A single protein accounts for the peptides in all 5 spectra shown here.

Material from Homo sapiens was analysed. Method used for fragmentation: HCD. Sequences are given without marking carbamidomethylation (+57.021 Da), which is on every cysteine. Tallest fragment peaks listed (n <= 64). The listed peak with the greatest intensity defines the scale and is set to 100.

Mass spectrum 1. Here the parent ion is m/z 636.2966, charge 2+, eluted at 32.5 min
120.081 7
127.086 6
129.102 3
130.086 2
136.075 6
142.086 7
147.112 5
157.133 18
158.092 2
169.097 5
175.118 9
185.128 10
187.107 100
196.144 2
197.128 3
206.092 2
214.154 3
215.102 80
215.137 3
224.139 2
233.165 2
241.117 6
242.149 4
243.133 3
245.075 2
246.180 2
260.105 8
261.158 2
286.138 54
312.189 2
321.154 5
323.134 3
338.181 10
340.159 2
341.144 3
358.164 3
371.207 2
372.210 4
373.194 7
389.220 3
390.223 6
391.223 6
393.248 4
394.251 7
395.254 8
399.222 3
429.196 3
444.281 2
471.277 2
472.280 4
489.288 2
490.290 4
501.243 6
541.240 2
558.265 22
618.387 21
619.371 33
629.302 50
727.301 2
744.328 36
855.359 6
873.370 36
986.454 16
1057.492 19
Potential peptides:
  DVALEDAGYYR - 99%
Peak assignments:
- a(2), 187.107
- b(2), 215.102
- b(3), 286.138
- y(5), 629.302
- y(7), 873.370
- y(6), 744.328
- y(4), 558.265
- y(9), 1057.492
- int. AL-CO, 157.133
- y(8), 986.454
- int. AL, 185.128
- y(2), 338.181
- y(1), 175.118
- imm. Y, 136.075
- y(3), 501.243
- y(7)-H2O, 855.359
- y(2)-NH3, 321.154
- int. LE, 243.133
- int. LE-CO, 215.137
- b(4), 399.222
- int. ALED, 429.196
- y(1)-NH3, 158.092
- y(4)-NH3, 541.240
- y(6)-NH3, 727.301
- int. ED, 245.075

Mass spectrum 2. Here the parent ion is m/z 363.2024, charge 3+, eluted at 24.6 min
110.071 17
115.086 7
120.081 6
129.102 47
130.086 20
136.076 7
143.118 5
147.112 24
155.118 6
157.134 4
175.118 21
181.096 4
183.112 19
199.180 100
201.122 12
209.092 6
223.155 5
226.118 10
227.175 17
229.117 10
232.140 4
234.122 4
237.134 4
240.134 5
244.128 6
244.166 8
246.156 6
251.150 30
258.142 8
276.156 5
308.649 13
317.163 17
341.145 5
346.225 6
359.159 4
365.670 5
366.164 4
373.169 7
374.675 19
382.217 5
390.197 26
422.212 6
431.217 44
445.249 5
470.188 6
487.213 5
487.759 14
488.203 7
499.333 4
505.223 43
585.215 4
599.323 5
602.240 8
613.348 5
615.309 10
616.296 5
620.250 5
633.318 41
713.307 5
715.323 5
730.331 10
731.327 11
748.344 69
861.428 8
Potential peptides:
  LLLDKDNEK - 99%
Peak assignments:
- a(2), 199.180
- y(6), 748.344
- y(1)-H2O, 129.102
- y(7)++, 431.217
- y(4), 505.223
- y(5), 633.318
- y(3), 390.197
- y(1), 147.112
- y(1)-NH3, 130.086
- y(6)++, 374.675
- b(2), 227.175
- y(5)++, 317.163
- y(8)++, 487.759
- y(5)-NH3++, 308.649
- int. LD-CO, 201.122
- int. LD, 229.117
- y(6)-H2O, 730.331
- y(5)-H2O, 615.309
- y(2)-H2O, 258.142
- y(7), 861.428
- y(3)-NH3, 373.169
- int. DK, 244.128
- y(7)-H2O++, 422.212
- y(4)-H2O, 487.213
- y(2), 276.156
- y(5)-NH3, 616.296
- y(6)-H2O++, 365.670
- y(6)-NH3++, 366.164

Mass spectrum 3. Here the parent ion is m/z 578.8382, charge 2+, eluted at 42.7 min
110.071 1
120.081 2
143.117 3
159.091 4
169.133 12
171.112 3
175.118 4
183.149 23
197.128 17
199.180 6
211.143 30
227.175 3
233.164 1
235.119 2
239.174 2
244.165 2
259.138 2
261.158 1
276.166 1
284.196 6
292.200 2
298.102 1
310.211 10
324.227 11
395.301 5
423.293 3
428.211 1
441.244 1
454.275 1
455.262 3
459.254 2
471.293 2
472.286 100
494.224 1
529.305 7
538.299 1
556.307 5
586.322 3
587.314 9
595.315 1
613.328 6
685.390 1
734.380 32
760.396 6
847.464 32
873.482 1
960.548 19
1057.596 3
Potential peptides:
  VPLIFDPVTR - 99%
Peak assignments:
- y(4), 472.286
- y(6), 734.380
- y(7), 847.464
- int. PL, 211.143
- int. PL-CO, 183.149
- y(8), 960.548
- b(2), 197.128
- a(2), 169.133
- int. PLI, 324.227
- b(3), 310.211
- y(5), 587.314
- y(9)++, 529.305
- int. LI-CO, 199.180
- a(4), 395.301
- y(1), 175.118
- int. PLIFD, 586.322
- b(4), 423.293
- y(9), 1057.596
- y(4)-NH3, 455.262
- int. LI, 227.175
- b(3)-H2O, 292.200
- y(2)-NH3, 259.138
- int. PLIF, 471.293
- imm. F, 120.081
- int. IF-CO, 233.164
- b(6), 685.390
- y(4)-H2O, 454.275
- int. IF, 261.158
- y(2), 276.166

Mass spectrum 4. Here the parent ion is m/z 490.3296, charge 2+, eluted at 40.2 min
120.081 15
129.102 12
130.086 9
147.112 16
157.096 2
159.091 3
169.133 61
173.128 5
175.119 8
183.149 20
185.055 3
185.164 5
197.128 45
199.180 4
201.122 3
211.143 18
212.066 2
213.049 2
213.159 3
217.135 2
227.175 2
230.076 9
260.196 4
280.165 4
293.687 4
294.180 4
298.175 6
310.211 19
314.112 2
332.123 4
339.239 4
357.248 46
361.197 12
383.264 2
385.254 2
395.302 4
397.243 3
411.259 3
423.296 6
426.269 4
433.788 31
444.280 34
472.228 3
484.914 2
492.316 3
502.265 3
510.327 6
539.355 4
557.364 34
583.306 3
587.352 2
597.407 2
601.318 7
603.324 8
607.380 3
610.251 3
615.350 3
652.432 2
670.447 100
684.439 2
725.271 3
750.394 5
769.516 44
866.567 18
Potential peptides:
  IPVIISPLK - 99%
Peak assignments:
- y(6), 670.447
- int. PV-CO, 169.133
- y(3), 357.248
- int. PV, 197.128
- y(7), 769.516
- y(4), 444.280
- y(5), 557.364
- y(8)++, 433.788
- a(2), 183.149
- b(3), 310.211
- b(2), 211.143
- y(8), 866.567
- y(1), 147.112
- y(1)-H2O, 129.102
- y(1)-NH3, 130.086
- int. PVIIS, 510.327
- b(4), 423.296
- int. ISP, 298.175
- int. IS-CO, 173.128
- int. VI-CO, 185.164
- int. II-CO, 199.180
- y(2), 260.196
- y(4)-H2O, 426.269
- y(3)-H2O, 339.239
- int. ISP-H2O, 280.165
- y(5)-H2O, 539.355
- a(4), 395.302
- int. IISP, 411.259
- int. VI, 213.159
- int. IS, 201.122
- int. PVIISP, 607.380
- y(6)-H2O, 652.432
- int. II, 227.175

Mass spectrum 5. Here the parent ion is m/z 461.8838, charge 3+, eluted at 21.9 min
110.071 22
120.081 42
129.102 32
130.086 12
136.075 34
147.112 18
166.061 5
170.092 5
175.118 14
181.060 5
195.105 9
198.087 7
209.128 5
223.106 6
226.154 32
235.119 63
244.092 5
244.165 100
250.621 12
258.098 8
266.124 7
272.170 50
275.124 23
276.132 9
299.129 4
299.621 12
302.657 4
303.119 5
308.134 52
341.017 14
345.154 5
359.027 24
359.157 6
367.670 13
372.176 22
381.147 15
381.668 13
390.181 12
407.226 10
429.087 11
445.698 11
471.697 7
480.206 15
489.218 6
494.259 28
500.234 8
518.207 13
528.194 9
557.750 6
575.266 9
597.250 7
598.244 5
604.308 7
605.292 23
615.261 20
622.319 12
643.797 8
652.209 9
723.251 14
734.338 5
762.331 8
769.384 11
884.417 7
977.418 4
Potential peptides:
  PHHQDFQSYPK - 99%
Peak assignments:
- y(2), 244.165
- b(2), 235.119
- b(5)++, 308.134
- imm. F, 120.081
- imm. Y, 136.075
- y(1)-H2O, 129.102
- y(2)-H2O, 226.154
- y(4), 494.259
- y(5)-NH3, 605.292
- int. HH, 275.124
- imm. H, 110.071
- b(3), 372.176
- b(5), 615.261
- y(1), 147.112
- b(8)-H2O++, 480.206
- int. HQD, 381.147
- int. HHQD, 518.207
- b(6)++, 381.668
- y(5), 622.319
- y(1)-NH3, 130.086
- b(5)-NH3++, 299.621
- b(4)++, 250.621
- y(6), 769.384
- b(7)++, 445.698
- y(3), 407.226
- int. FQ, 276.132
- y(9)++, 575.266
- b(4), 500.234
- y(10)++, 643.797
- b(6), 762.331
- int. HQ, 266.124
- y(5)-H2O, 604.308
- b(5)-H2O, 597.250
- y(7), 884.417
- a(6), 734.338
- int. QD, 244.092
- b(5)-H2O++, 299.129
- y(5)-H2O++, 302.657
- b(8), 977.418

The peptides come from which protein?
Interleukin-1 receptor type 2 (IL1R2, P27930).

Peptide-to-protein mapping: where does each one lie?
LLLDKDNEK (174-182), DVALEDAGYYR (196-206), IPVIISPLK (236-244), VPLIFDPVTR (308-317), PHHQDFQSYPK (388-398).

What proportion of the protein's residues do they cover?
Coverage by residue: 50 of 398 (13%).